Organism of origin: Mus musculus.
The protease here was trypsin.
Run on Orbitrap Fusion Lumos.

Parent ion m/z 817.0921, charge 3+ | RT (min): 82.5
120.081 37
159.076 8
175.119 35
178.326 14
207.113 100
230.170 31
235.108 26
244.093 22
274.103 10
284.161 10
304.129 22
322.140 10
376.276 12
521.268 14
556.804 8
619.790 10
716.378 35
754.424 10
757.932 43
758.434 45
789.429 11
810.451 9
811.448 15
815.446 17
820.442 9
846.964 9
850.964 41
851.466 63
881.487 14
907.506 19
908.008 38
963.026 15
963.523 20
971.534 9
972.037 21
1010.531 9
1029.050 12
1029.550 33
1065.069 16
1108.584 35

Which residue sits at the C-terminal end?
Arginine (R)

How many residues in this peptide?
It has 19 residues.

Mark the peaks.
175.119 y1 +R; 810.451 y6; 881.487 y7 +A; 1010.531 y8 +E; 757.932 y10²⁺ +FK[TMT6plex]; 815.446 y11²⁺ +D; 850.964 y12²⁺ +A; 907.506 y13²⁺ +I; 971.534 y14²⁺ +Q; 1029.050 y15²⁺ +D; 235.108 b2 +SF; 322.140 b3 +S; 963.026 y14-NH3²⁺; 304.129 b3-H2O; 207.113 a2; 159.076 internal-SA; 244.093 internal-DQ; 274.103 internal-SAD; 120.081 imm. F; 230.170 whole tag; 758.434 y10²⁺+i; 851.466 y12²⁺+i; 908.008 y13²⁺+i; 963.523 y14-NH3²⁺+i; 972.037 y14²⁺+i

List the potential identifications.
SFSADQIADFK[TMT6plex]EAFLLFDR
Probability correct: 99%

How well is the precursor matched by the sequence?
A theoretical m/z of 817.0915 puts the error at +0.7 ppm.

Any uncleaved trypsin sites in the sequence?
1: after K11.

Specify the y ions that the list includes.
y1, y6, y7, y8, y10, y11, y12, y13, y14 and y15.